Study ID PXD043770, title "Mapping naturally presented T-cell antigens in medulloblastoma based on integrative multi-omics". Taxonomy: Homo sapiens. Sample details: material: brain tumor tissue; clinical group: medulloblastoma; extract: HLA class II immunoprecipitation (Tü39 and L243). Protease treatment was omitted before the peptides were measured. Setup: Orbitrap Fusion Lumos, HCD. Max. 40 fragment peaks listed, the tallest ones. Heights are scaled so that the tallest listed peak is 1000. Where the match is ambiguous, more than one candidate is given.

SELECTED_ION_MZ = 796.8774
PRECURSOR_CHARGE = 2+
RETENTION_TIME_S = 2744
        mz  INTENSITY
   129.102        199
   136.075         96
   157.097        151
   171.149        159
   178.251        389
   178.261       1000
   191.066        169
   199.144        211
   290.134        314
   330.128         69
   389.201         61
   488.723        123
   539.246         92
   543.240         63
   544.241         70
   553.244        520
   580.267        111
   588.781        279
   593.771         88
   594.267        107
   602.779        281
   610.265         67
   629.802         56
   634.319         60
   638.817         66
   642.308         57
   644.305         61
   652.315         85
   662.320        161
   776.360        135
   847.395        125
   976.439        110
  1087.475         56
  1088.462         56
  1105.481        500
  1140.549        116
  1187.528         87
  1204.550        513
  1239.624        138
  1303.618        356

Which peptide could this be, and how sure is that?
1. GEKM(ox)SINAEEVVVGD | almost certain

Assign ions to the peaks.
mz,ion
553.24,b10++
1204.55,b11
1105.48,b10
1303.62,b12
290.13,y3
602.78,b11++
199.14,internal VV
129.10,internal VG-CO
191.07,y2
662.32,b6
171.15,internal VV-CO
157.10,internal VG
1239.62,b12-CH4SO
776.36,b7
847.40,b8
488.72,b9++
1140.55,b11-CH4SO
976.44,b9
594.27,b11-NH3++
593.77,b11-H2O++
1187.53,b11-NH3
652.32,b12++
544.24,b10-H2O++
330.13,internal AEE
644.31,b6-H2O
389.20,y4
634.32,a6
1087.48,b10-H2O
1088.46,b10-NH3